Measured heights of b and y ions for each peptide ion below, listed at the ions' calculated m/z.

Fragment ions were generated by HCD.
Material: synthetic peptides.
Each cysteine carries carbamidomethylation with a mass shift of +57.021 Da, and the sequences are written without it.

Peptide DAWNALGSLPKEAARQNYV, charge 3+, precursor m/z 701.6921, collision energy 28
118.086	3 = y(1)
187.071	10 = b(2)
281.150	2 = y(2)
373.151	15 = b(3)
487.194	6 = b(4)
539.786	2 = y(9)++
558.231	15 = b(5)
588.312	30 = y(10)++
644.854	8 = y(11)++
671.315	2 = b(6)
679.352	3 = y(5)
688.370	8 = y(12)++
716.881	65 = y(13)++
750.389	6 = y(6)
773.423	72 = y(14)++
808.941	67 = y(15)++
821.426	6 = y(7)
865.963	100 = y(16)++
911.963	2 = b(17)++
950.469	19 = y(8)
959.003	25 = y(17)++
993.495	1 = b(18)++
1078.564	2 = y(9)
1175.617	18 = y(10)
1432.754	1 = y(13)

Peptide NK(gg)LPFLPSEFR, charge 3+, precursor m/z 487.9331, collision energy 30
175.119	4 = y(1)
284.166	1 = b(4)++
318.161	49 = y(5)++
322.187	14 = y(2)
357.188	4 = b(2)
374.703	1 = y(6)++
414.242	1 = b(6)++
451.230	5 = y(3)
470.272	12 = b(3)
538.262	27 = y(4)
567.325	1 = b(4)
635.315	100 = y(5)
714.393	44 = b(5)
748.399	4 = y(6)
827.477	9 = b(6)

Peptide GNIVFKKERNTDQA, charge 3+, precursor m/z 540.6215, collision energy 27
172.072	61 = b(2)
218.114	10 = y(2)
285.156	26 = b(3)
384.224	6 = b(4)
481.239	4 = y(8)++
545.286	7 = y(9)++
593.838	3 = b(10)++
618.820	41 = y(10)++
644.362	3 = b(11)++
668.354	100 = y(11)++
701.875	75 = b(12)++
724.896	46 = y(12)++
765.905	42 = b(13)++
833.375	4 = y(7)
961.470	3 = y(8)